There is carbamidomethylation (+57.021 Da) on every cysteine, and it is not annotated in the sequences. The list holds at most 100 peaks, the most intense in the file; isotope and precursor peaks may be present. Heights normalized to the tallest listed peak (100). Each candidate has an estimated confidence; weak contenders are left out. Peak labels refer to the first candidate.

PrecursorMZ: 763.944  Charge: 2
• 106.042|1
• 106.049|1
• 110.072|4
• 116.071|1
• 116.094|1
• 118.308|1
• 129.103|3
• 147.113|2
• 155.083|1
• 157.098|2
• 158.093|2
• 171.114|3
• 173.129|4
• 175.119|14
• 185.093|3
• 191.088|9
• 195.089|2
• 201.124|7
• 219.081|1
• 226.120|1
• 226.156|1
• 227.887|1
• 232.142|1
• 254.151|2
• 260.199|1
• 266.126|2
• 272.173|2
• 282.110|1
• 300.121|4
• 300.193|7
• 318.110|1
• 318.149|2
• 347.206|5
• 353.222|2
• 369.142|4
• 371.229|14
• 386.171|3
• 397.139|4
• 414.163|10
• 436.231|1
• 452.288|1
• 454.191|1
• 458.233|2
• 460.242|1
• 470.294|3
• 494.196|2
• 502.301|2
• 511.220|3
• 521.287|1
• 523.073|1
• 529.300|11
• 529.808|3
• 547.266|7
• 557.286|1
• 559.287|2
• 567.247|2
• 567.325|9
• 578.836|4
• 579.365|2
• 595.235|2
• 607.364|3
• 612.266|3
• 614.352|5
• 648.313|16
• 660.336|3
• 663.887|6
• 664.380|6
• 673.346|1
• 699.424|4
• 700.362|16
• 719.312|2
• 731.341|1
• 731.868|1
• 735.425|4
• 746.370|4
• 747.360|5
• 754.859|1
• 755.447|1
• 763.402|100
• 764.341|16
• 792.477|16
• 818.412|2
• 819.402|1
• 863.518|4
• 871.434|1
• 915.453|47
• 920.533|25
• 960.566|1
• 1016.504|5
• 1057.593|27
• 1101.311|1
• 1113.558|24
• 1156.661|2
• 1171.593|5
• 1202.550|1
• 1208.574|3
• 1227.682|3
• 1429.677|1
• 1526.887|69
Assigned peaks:
y1 +R	175.119
y5	567.325
y7 +PK	792.477
y8 +A	863.518
y9 +G	920.533
y10 +H	1057.593
y10 2+	529.300
y11 +V	1156.661
y11 2+	578.836
y12 2+ +A	614.352
y13 2+ +V	663.887
b2 +TV	201.124
b3 +V	300.193
b4 +A	371.229
b5 +V	470.294
b7 +HG	664.380
b10 +APK	960.566
y1-NH3	158.093
b4-H2O	353.222
b5-H2O	452.288
a2	173.129
precursor	1526.887
internal GAP	226.120
internal HGA	266.126
imm H	110.072
Plausible peptides:
1. TVVAVHGAPKPPPTR	99%
Elemental formula: C69H115N21O18
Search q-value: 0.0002
Protein match: 6-phosphogluconolactonase (pgl2, A0ABY3Z8P6)
Protein positions: 174-188
Neutral mass: 1525.873 Da

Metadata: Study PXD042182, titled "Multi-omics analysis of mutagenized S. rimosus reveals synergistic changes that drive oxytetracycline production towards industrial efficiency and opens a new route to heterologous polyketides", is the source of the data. Sample source (organism): Streptomyces rimosus subsp. rimosus. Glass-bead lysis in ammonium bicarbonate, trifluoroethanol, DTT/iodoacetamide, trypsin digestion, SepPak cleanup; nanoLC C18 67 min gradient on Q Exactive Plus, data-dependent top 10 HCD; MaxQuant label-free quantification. The peptides result from digestion with trypsin. These are deconvoluted peaks, so an ion of higher charge, the precursor included, can appear at its 1+ m/z.